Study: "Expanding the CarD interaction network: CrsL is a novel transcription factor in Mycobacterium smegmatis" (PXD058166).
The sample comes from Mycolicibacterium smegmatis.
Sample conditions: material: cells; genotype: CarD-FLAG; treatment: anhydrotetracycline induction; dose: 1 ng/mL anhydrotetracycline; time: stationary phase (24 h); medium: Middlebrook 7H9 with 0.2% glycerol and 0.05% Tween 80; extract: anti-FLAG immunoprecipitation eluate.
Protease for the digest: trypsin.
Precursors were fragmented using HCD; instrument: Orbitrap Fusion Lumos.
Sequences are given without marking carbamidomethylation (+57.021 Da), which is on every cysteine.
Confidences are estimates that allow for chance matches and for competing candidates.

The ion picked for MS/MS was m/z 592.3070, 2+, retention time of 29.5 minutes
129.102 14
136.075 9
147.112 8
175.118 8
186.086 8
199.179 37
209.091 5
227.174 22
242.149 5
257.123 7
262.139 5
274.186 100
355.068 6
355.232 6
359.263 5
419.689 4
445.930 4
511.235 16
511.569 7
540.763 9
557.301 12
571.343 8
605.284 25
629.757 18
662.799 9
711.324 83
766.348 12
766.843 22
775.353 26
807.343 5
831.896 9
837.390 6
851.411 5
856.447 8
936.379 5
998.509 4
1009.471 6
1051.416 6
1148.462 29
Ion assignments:
175.118	y(1)
186.086	b(2)
257.123	b(3)
557.301	y(5)
856.447	y(8)
Ranked matches:
* ANAAEGLPGDLR (highly likely)
Modifications: none
Chemical formula: C49H82N16O18
Theoretical neutral mass: 1182.5993 Da
Precursor error: +0.1 ppm
Cleavages seen: 5 of 11
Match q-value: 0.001
Precursor neutral mass: 1182.599 Da